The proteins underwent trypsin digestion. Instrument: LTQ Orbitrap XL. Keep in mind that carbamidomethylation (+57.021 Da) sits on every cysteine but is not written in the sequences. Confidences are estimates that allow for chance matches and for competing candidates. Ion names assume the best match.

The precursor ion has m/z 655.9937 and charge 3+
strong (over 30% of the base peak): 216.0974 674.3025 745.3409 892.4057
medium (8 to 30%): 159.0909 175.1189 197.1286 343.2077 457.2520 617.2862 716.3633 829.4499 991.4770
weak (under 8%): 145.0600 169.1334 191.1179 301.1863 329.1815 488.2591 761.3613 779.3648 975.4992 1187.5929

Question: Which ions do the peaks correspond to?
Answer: b2 = 145.0600, imm W = 159.0909, internal-PV-CO = 169.1334, y1 = 175.1189, internal-PV = 197.1286, b3 = 216.0974, a4 = 301.1863, b4 = 329.1815, y3 = 343.2077, y4 = 457.2520, y5 = 617.2862, y6 = 674.3025, y7 = 745.3409, b7-H2O = 761.3613, b7 = 779.3648, y8 = 892.4057, b9 = 975.4992, y9 = 991.4770, y11 = 1187.5929

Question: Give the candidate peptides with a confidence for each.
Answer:
1) SGAIWYTPVVFAGCNPAR - 0.99

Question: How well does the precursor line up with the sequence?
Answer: Compared with the calculated m/z (655.9928), the error amounts to +1.3 ppm.